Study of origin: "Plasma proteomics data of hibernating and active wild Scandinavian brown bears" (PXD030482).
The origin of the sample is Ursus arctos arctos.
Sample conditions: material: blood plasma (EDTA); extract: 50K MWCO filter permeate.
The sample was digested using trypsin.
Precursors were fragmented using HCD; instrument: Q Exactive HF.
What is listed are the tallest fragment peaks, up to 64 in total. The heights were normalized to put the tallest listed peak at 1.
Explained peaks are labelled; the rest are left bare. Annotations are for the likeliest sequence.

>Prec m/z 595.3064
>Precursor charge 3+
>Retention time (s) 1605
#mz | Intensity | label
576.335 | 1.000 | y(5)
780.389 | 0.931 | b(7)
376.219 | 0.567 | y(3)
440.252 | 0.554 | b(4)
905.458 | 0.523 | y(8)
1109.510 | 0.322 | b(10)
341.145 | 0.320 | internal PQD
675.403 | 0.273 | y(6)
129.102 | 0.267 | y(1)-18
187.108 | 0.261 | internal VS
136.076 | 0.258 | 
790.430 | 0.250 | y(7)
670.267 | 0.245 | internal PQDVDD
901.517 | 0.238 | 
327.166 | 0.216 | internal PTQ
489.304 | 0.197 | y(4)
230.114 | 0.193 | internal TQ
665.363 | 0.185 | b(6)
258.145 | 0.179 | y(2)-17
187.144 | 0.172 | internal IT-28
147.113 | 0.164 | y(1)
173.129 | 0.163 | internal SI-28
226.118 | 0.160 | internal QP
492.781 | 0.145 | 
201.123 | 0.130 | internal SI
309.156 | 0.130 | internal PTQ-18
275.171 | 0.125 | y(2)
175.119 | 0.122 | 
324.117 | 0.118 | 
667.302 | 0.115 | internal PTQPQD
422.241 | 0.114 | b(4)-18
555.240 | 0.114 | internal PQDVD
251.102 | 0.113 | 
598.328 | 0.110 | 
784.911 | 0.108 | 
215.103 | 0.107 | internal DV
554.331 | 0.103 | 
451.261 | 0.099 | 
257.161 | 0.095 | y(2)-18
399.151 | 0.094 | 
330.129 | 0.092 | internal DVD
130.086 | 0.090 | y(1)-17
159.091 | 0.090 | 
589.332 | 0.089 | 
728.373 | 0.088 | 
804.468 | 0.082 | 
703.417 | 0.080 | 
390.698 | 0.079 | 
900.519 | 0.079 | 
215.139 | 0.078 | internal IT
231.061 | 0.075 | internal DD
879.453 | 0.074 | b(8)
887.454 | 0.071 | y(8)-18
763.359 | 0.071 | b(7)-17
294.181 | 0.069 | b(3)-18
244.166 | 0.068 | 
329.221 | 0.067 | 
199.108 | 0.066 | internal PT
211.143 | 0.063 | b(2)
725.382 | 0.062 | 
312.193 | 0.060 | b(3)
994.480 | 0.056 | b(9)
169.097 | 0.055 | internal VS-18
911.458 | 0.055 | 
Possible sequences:
  LPTQPQDVDDVSITQK: 95%
Calculated mass: 1782.9000 Da | Precursor error: -1.4 ppm | Share of listed intensity explained: 79% | Bonds covered: 13 of 15 | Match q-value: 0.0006 | Precursor neutral mass: 1782.897 Da | Residues whose order the peaks leave open: L1-P2, P5-Q6